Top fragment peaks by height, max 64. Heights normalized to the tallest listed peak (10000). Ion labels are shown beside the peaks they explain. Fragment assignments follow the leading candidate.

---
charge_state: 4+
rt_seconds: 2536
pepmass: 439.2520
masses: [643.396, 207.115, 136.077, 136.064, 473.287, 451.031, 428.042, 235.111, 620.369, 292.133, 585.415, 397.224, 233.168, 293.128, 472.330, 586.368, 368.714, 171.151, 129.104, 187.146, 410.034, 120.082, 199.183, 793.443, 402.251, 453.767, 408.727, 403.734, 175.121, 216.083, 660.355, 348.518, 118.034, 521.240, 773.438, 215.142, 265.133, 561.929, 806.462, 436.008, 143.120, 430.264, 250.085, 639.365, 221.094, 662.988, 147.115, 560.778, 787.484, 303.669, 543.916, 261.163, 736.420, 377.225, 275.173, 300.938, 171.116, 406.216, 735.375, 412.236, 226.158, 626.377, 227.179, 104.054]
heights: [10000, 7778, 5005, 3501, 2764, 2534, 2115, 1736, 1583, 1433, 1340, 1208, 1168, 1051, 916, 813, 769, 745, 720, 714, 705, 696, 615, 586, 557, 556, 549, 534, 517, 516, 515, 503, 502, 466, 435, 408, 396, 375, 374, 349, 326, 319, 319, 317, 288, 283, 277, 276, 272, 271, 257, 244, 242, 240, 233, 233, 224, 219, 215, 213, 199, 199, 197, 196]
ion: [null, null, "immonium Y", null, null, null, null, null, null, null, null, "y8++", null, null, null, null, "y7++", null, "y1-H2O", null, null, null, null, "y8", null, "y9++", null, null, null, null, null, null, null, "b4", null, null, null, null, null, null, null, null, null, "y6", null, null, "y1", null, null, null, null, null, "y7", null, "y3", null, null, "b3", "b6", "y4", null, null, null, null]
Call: YKNDITLLGPNLHGAK
Certainty: confident
Modified residues: none | Calculated monoisotopic mass: 1752.9523 Da | Error: +15.2 ppm | Share of listed intensity explained: 17% | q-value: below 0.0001 | Protein: ABC transporter permease/substrate binding protein (KIJ07_03280, A0ABS7V255) | Position in protein: 384-399 | Taxon: Leuconostoc gelidum | Observed mass: 1752.979 Da | Order not fixed by the main ion series: Y1-N3, I5-T6, N11-L12, G14-A15
Likely interfering peptide: AYGLANLR [z=2] - y1 175.121, b2 235.111, b3 292.133, y3 402.251, y4 473.287, y6 643.396, y7 806.462

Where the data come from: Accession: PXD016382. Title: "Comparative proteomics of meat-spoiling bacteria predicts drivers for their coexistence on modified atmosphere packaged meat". Conditions of this sample: material: bacterial cells; medium: meat simulation medium; time: exponential growth phase. Digest: trypsin. Setup: Q Exactive HF-X, HCD.